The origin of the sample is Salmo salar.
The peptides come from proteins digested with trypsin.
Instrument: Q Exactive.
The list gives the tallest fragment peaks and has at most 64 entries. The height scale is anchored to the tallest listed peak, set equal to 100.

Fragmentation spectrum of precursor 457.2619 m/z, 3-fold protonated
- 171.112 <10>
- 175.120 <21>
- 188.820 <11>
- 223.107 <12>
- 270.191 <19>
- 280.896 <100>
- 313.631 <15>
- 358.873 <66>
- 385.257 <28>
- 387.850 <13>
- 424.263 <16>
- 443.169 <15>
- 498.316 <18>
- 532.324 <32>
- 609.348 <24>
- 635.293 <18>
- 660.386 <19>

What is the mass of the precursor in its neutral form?
1368.764 Da, calculated as (m/z − 1.00728) × 3.

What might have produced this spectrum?
RIPGGQTQFPLR (very high, 99%)

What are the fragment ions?
y1 at 175.120 | b2 at 270.191 | y3 at 385.257 | b4 at 424.263 | y4 at 532.324 | b6 at 609.348 | y5 at 660.386